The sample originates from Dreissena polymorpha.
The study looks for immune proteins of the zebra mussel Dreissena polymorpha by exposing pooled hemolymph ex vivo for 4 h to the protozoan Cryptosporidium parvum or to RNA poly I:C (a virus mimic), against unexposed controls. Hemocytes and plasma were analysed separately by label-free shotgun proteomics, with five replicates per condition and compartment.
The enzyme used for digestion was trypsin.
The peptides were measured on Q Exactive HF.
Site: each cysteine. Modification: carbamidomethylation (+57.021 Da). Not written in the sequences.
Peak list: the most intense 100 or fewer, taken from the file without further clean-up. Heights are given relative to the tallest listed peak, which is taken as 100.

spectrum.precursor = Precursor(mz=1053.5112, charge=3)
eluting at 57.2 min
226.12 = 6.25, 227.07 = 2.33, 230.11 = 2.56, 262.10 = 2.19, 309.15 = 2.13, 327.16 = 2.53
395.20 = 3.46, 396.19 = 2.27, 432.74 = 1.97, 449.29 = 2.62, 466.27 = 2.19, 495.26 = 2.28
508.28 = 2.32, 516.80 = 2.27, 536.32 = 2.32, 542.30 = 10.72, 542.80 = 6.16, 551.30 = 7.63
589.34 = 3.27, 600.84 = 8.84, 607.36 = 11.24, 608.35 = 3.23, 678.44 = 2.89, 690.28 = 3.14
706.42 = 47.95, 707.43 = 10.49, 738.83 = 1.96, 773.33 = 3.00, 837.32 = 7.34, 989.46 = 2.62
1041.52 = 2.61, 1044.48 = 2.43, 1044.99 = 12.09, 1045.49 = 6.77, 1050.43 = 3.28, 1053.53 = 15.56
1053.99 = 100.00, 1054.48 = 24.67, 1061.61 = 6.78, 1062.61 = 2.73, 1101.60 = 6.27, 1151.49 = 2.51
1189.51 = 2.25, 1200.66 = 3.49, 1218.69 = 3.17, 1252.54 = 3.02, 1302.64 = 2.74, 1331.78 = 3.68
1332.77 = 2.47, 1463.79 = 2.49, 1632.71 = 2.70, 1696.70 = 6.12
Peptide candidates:
* VVIHSAVPQTSVLMSTQQTTNVM(+15.99)HAGYDQ [0.50]
* VVIHSAVPQTSVIMSTQQTTNVM(+15.99)HAGYDQ [0.50]
The sequence fits with Ile and with Leu.
Labelled peaks (first sequence): internal PQ = 226.12 | internal QT = 230.11 | y2 = 262.10 | internal PQT-H2O = 309.15 | internal PQT = 327.16 | internal HSAV = 395.20 | b4 = 449.29 | b9^2 = 466.27 | b10-NH3^2 = 508.28 | b10^2 = 516.80 | b5 = 536.32 | b11-H2O^2 = 551.30 | b6-H2O = 589.34 | b12-H2O^2 = 600.84 | b6 = 607.36 | y6 = 690.28 | b7 = 706.42 | b7 iso1 = 707.43 | y7 = 837.32 | y9 = 1050.43 | b11-H2O = 1101.60 | y10 = 1151.49 | b12-H2O = 1200.66 | b12 = 1218.69 | y11 = 1252.54 | b13 = 1331.78 | y15 = 1696.70